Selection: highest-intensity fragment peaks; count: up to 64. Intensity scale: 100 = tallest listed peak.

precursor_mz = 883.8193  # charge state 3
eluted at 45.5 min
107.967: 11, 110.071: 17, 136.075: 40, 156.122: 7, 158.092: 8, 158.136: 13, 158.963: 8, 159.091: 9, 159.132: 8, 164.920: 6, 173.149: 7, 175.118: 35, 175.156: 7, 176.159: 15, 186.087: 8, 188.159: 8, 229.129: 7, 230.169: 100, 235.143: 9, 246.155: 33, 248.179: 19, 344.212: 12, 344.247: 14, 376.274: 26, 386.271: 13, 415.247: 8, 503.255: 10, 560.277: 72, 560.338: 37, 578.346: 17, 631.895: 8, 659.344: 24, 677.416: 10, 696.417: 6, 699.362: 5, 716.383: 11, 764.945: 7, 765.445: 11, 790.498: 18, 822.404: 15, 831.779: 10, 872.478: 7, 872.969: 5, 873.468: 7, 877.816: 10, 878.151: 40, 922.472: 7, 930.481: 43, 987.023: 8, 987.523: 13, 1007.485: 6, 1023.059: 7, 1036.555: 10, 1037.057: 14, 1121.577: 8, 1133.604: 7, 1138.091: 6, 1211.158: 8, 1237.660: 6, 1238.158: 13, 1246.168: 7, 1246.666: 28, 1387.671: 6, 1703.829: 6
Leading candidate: (tmt)-RGSGELYEHEK(tmt)DLVW(ox)K(tmt) (highly likely)
Formula: C111[13C]12H192N27[15N]3O34
Calculated monoisotopic mass: 2648.4531 Da
Error: -6.4 ppm
Bonds covered: 10 of 15
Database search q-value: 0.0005
Peak identities: cleaved tag = 230.169 | b12^2 = 930.481 | Y immonium = 136.075 | precursor-NH3^3 = 878.151 | y2-H2O = 560.338 | y1 = 376.274 | y4 = 790.498 | y2 = 578.346 | H immonium = 110.071 | b14^2 isotope = 1037.057 | b13^2 isotope = 987.523 | b1 = 386.271 | b5 = 716.383 | y8^2 isotope = 765.445 | b14^2 = 1036.555 | y3 = 677.416 | precursor-H2O^3 = 877.816 | W immonium = 159.091 | b8 = 1121.577 | y6^2 = 631.895 | b13^2 = 987.023 | y8^2 = 764.945 | y12-H2O^2 = 1023.059 | b11^2 isotope = 873.468 | y7^2 = 696.417 | b10 = 1387.671 | b11^2 = 872.969 | b5-NH3 = 699.362

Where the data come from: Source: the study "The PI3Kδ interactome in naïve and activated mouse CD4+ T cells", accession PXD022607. This one is from Mus musculus. The sample: material: CD4+ T cell blasts; extract: streptavidin affinity purification; mixed: p110δ-AviTag vs control pull-down, unstimulated vs TCR-stimulated. The sample was digested using trypsin. Instrument: Q Exactive Plus (fragmentation by HCD).